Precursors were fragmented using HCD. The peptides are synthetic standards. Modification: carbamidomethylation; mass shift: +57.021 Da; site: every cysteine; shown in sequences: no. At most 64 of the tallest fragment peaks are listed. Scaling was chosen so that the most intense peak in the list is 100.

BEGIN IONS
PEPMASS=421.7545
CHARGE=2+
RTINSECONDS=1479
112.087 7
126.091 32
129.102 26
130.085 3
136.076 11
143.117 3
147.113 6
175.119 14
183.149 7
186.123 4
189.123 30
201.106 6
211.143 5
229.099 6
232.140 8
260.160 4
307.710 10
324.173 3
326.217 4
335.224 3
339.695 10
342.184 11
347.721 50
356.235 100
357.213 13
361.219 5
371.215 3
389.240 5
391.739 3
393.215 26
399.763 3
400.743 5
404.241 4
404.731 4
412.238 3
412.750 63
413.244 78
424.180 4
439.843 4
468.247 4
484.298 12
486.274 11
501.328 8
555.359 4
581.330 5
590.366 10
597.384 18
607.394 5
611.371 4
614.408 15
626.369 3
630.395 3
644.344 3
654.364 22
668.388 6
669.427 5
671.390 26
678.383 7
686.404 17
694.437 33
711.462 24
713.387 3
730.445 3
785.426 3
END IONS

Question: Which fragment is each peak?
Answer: 175.12 y1, 232.14 y2, 501.33 y4, 614.41 y5, 307.71 y5(2+), 711.46 y6, 356.24 y6(2+), 229.10 b2, 342.18 b3, 611.37 b5, 668.39 b6, 371.22 y3-17, 484.30 y4-17, 597.38 y5-17, 694.44 y6-17, 347.72 y6-17(2+), 324.17 b3-18, 201.11 a2, 412.75 prec-18(2+), 413.24 prec-17(2+), 183.15 int. PL-28, 211.14 int. PL, 112.09 immonium R-17

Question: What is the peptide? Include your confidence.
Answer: MPLLRGR [95%]